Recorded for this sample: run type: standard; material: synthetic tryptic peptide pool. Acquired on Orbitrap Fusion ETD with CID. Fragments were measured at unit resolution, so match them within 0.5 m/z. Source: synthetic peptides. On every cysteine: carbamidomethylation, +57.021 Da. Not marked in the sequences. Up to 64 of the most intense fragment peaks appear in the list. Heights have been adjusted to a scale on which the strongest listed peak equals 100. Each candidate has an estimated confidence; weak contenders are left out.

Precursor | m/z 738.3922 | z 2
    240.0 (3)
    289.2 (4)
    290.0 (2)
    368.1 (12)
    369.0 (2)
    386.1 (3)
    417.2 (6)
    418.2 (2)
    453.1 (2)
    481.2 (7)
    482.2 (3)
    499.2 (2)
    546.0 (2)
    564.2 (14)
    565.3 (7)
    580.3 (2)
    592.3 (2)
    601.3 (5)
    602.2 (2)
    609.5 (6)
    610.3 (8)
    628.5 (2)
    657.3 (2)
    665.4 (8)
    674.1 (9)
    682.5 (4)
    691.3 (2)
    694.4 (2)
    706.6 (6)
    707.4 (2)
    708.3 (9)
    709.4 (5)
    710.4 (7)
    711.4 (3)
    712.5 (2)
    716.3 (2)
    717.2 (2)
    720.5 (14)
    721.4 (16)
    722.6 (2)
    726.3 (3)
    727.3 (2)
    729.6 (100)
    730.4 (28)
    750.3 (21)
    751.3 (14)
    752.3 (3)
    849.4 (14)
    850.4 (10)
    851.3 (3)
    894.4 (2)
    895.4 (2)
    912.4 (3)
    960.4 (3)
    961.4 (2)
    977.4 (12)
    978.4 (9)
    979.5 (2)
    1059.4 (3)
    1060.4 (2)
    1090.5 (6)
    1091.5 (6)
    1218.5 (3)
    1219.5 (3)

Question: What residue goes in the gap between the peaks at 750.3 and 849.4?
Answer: The residue matching the gap of 99.1 is valine (V), residue mass 99.1.

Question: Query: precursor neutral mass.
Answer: Mass (neutral) 1474.770 Da, computed as (m/z − 1.00728) × 2.

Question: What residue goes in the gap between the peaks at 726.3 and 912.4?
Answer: They sit 186.1 apart, and that matches tryptophan (W) (residue mass 186.1).

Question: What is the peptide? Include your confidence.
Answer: EQQLQVWFKNR
Match confidence: firm
Other contenders: nothing close

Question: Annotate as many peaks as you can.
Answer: 289.2 -> y(2), 417.2 -> y(3), 564.2 -> y(4), 750.3 -> y(5), 849.4 -> y(6), 977.4 -> y(7), 1090.5 -> y(8), 1218.5 -> y(9), 674.1 -> y(10) 2+, 386.1 -> b(3), 499.2 -> b(4), 726.3 -> b(6), 912.4 -> b(7), 1059.4 -> b(8), 960.4 -> y(7)-NH3, 240.0 -> b(2)-H2O, 368.1 -> b(3)-H2O, 481.2 -> b(4)-H2O, 708.3 -> b(6)-H2O, 895.4 -> b(7)-NH3, 610.3 -> y(9) 2+ or b(5)-NH3, 729.6 -> precursor-H2O 2+, 418.2 -> y(3) iso1, 727.3 -> b(6) iso1, 850.4 -> y(6) iso1, 961.4 -> y(7)-NH3 iso1, 1060.4 -> b(8) iso1

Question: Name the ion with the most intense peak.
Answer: m/z 729.6 is labelled precursor-H2O 2+, which refers to the whole peptide after loss of water.

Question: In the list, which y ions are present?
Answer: y2, y3, y4, y5, y6, y7, y8, y9 and y10.

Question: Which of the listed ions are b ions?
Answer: b3, b4, b6, b7 and b8.

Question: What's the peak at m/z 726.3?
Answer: The peak at m/z 726.3 comes from b(6), that is, the first 6 residues (EQQLQV), charge 1+.